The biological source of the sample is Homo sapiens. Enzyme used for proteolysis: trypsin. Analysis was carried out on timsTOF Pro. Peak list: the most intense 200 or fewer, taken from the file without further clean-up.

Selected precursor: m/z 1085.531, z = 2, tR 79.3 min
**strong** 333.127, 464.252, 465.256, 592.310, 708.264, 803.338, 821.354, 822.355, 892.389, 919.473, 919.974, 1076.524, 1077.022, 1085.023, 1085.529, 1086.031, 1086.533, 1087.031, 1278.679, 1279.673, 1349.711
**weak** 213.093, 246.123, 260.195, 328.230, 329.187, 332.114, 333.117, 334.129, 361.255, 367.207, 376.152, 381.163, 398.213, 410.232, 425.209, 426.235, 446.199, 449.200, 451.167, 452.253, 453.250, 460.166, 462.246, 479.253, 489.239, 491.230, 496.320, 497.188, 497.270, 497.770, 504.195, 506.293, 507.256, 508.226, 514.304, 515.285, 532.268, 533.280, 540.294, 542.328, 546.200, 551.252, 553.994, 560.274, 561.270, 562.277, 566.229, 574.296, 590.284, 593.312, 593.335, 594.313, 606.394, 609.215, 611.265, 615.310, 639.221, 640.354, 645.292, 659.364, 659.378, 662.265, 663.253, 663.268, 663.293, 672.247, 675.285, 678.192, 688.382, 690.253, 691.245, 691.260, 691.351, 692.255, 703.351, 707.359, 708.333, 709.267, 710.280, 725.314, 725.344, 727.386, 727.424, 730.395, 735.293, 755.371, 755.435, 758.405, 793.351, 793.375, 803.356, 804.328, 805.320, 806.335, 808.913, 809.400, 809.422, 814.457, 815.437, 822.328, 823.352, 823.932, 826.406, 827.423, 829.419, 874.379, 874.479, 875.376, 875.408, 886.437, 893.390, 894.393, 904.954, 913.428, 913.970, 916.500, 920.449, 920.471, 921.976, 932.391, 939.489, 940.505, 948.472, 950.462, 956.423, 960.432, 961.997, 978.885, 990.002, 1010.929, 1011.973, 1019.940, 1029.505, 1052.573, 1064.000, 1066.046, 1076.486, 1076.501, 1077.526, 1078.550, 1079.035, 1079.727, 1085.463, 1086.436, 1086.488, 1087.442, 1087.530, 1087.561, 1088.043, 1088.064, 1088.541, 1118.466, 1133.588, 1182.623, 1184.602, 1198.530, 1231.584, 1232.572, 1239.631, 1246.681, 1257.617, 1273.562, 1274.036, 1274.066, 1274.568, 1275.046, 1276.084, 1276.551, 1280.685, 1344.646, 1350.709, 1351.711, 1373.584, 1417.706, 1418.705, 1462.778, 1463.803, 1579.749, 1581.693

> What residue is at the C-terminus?
Lysine, written K.

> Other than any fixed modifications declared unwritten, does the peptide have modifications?
Yes, this peptide carries propionamide on C1.

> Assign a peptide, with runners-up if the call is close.
C(pam)GTPDYIAPEIIAYQPYGK (99%)

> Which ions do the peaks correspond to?
333.127 b3
376.152 int(PDY)
446.199 int(QPYG)
464.252 y4
465.256 y4 isotope
560.274 int(PDYIA)
592.310 y5
593.312 y5 isotope
690.253 b6-H2O
691.260 b6-H2O isotope
708.264 b6
709.267 b6 isotope
755.371 y6
793.351 a7
803.338 b7-H2O
821.354 b7
822.355 b7 isotope
823.352 b7 2nd isotope
826.406 y7
874.379 b8-H2O
875.376 b8-H2O isotope
892.389 b8
893.390 b8 isotope
894.393 b8 2nd isotope
919.473 y16^2
919.974 y16^2 isotope
920.471 y16^2 2nd isotope
939.489 y8
990.002 y18-NH3^2
1052.573 y9
1076.524 parent-H2O^2
1077.022 parent-NH3^2
1077.526 parent-NH3^2 isotope
1085.529 parent^2
1086.031 parent^2 isotope
1086.533 parent^2 2nd isotope
1087.031 parent^2 3rd isotope
1118.466 b10
1231.584 b11
1278.679 y11
1279.673 y11 isotope
1280.685 y11 2nd isotope
1344.646 b12
1349.711 y12
1350.709 y12 isotope
1351.711 y12 2nd isotope
1462.778 y13

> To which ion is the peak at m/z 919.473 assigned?
That's y16^2 at m/z 919.473, in other words the last 16 residues (PDYIAPEIIAYQPYGK), charge 2+.

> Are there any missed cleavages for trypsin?
No missed sites.